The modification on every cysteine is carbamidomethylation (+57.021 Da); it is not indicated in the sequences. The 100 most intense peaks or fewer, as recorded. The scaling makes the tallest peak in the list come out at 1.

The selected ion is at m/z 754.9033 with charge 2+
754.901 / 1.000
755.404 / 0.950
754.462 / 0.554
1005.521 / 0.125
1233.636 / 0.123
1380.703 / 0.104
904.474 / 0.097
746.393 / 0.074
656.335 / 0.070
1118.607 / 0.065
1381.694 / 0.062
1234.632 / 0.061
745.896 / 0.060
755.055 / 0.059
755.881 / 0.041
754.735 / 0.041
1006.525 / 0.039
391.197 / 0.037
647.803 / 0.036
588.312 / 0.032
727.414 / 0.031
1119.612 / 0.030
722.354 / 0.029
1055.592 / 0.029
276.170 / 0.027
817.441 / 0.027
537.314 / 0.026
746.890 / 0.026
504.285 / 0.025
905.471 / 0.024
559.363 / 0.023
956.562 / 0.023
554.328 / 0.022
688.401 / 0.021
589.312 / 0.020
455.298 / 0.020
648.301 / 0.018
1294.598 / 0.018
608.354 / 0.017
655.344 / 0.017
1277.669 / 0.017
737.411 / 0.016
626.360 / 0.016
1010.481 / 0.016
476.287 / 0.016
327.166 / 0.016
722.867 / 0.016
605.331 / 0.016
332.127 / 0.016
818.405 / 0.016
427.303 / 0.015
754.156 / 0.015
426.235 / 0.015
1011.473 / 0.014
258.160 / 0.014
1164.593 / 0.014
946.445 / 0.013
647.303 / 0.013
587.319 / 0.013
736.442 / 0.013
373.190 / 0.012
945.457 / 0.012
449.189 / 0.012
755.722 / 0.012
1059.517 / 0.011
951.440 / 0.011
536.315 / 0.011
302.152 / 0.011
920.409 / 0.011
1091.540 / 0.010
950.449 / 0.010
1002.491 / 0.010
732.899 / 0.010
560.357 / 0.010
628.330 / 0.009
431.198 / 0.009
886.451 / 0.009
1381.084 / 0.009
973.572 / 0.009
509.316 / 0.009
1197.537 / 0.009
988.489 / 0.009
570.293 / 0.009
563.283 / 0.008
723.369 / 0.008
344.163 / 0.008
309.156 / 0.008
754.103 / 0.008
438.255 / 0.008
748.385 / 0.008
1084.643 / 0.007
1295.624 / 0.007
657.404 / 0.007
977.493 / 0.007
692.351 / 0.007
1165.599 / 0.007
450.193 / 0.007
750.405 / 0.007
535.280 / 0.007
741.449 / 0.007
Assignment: KFDLTSEETLIGR
Chance of being right: 0.99
Modifications: none
Molecular formula: C66H109N17O23
Precursor mass error: +2.5 ppm
Bond coverage: 10 of 12
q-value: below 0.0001
Protein match: diguanylate cyclase (MXAN_4029, Q1D565)
Species: Myxococcus xanthus
Neutral mass: 1507.792 Da
Order taken from the database: T9-L10, G12-R13
Peaks accounted for:
ion	m/z
y5	559.363
y6	688.401
y7	817.441
y8	904.474
y9	1005.521
y10	1118.607
y11	1233.636
y12	1380.703
b2	276.170
b3	391.197
b4	504.285
b5	605.331
b8	950.449
b10	1164.593
b11	1277.669
y8-H2O	886.451
y9-NH3	988.489
b2-H2O	258.160
b3-H2O	373.190
b5-H2O	587.319
b5-NH3	588.312
a4	476.287
prec-H2O 2+	745.896
prec-NH3 2+	746.393
prec 2+	754.901
b5-NH3 M+1	589.312
prec-NH3 2+ M+1	746.890
prec 2+ M+1	755.404
y8 M+1	905.471
y9 M+1	1006.525
y10 M+1	1119.612
b10 M+1	1165.599
y11 M+1	1234.632
y12 M+1	1381.694

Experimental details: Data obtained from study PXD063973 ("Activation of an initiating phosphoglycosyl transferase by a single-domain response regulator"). The sample was sourced from Myxococcus xanthus DK 1622. Sample details: strain: DK1622 background; material: cells. Protease: trypsin. How were the spectra acquired? On Orbitrap Exploris 480, using HCD.